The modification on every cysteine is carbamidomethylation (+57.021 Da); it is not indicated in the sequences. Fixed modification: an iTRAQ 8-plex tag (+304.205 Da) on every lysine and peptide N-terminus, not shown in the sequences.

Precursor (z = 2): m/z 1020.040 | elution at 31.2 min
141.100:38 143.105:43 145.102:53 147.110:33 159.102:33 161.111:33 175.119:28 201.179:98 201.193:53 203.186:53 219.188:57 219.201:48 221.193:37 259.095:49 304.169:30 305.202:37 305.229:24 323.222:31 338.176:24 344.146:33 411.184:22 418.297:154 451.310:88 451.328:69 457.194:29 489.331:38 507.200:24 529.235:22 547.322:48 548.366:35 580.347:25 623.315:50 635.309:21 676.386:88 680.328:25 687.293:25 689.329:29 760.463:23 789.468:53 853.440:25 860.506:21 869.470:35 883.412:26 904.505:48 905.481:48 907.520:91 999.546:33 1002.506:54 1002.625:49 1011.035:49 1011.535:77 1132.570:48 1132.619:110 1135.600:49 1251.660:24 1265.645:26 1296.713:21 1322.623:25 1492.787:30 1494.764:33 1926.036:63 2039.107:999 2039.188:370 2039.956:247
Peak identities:
- b1, 418.297
- y1, 451.310
- b3, 676.386
- b4, 789.468
- b5, 904.505
- y5, 907.520
- prec-H2O^2, 1011.035
- prec-NH3^2, 1011.535
- b7, 1132.619
- y7, 1135.600
- y10, 1492.787
- prec, 2039.107
Matches:
- LEELDDLPTEEK - 99%
Modifications: only the fixed ones
Chemical formula: C75[13C]14H147N19[15N]2O32
Calculated mass: 2038.0931 Da
Backbone bonds with an ion: 7 of 11
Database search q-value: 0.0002
Neutral mass: 2038.065 Da
Order not fixed by the main ion series: D6-L7, P8-E11

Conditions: Species of origin: Arachis hypogaea. Sample details: run type: fraction series; material: shell; extract: high-pH reversed-phase peptide fraction; itraq channels: mixed treatment conditions. The digest was prepared with trypsin. For these measurements the instrument was TripleTOF 5600.